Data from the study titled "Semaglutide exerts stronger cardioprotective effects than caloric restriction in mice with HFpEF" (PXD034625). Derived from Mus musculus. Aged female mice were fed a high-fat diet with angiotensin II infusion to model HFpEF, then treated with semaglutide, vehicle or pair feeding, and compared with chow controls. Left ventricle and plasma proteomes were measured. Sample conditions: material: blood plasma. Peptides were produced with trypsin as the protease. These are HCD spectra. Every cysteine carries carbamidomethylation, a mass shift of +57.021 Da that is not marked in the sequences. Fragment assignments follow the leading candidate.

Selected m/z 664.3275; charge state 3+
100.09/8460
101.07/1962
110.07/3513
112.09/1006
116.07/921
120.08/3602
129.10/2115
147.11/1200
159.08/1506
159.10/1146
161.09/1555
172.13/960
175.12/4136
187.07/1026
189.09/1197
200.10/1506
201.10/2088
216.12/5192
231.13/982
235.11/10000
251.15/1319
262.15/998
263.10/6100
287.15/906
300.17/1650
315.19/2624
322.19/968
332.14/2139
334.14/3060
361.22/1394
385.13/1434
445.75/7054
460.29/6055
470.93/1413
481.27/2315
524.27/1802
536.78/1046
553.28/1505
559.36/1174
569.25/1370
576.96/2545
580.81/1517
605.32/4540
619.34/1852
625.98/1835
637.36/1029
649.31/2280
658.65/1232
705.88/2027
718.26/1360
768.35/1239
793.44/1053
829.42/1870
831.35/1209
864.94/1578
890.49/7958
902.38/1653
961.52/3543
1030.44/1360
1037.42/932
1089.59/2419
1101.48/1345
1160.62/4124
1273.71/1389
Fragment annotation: 175.12 -> y1 +R; 262.15 -> y2 +S; 361.22 -> y3 +V; 460.29 -> y4 +V; 559.36 -> y5 +V; 793.44 -> y7 +N(-nh3)H; 890.49 -> y8 +P; 445.75 -> y8²⁺; 961.52 -> y9 +A; 481.27 -> y9²⁺; 1089.59 -> y10 +Q; 1160.62 -> y11 +A; 580.81 -> y11²⁺; 1273.71 -> y12 +L; 637.36 -> y12²⁺; 705.88 -> y13²⁺ +H; 829.42 -> y15²⁺ +SC; 553.28 -> y15³⁺; 864.94 -> y16²⁺ +A; 576.96 -> y16³⁺; 625.98 -> y17³⁺ +F; 263.10 -> b2 +DF; 334.14 -> b3 +A; 718.26 -> b6 +SCH; 831.35 -> b7 +L; 902.38 -> b8 +A; 1030.44 -> b9 +Q; 1101.48 -> b10 +A; 536.78 -> y10-NH3²⁺; 235.11 -> a2; 658.65 -> parent-NH3³⁺; 159.08 -> internal AS; 200.10 -> internal AQ; 251.15 -> internal HL; 322.19 -> internal HLA; 332.14 -> internal PN(-nh3)H; 385.13 -> internal SCH; 101.07 -> imm Q; 110.07 -> imm H; 112.09 -> imm R-NH3; 120.08 -> imm F
Peptide candidates:
  DFASCHLAQAPN(-nh3)HVVVSR (40%)
Neutral mass: 1989.961 Da